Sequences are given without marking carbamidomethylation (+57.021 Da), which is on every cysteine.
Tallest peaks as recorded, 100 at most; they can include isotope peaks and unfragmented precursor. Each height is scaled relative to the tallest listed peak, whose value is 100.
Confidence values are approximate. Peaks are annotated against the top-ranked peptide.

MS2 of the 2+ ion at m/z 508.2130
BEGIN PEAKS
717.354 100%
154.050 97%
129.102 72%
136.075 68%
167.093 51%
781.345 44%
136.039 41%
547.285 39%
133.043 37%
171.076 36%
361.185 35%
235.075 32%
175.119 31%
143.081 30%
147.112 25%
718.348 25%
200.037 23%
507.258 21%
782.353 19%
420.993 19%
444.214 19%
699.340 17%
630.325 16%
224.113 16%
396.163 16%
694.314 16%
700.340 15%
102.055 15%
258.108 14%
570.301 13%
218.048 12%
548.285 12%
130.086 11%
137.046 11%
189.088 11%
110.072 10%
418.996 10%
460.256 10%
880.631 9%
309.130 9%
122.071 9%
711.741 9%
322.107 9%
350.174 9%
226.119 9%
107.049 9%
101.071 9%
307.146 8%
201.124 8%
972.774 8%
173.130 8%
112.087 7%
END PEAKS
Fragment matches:
- y1, 175.119
- y3, 361.185
- y4, 460.256
- y5, 547.285
- y6, 694.314
- y7, 781.345
- b2, 235.075
- b3, 322.107
- y6-CH4SO, 630.325
- y7-CH4SO, 717.354
- b2-CH4SO, 171.076
- b3-CH4SO, 258.108
- immonium E, 102.055
- immonium R-NH3, 112.087
- y5 M+1, 548.285
- y7 M+1, 782.353
Likeliest peptide: SM[+15.9949]SM[+15.9949]SVGER 99%
Formula: C37H66N12O17S2
Monoisotopic mass: 1014.4110 Da
Bond coverage: 6 of 8
Neutral mass: 1014.411 Da
Order not shown by the fragments: S1-M2, G7-E8

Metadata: The protease used was trypsin. The measurements used Q Exactive HF as the mass spectrometer and HCD for fragmentation.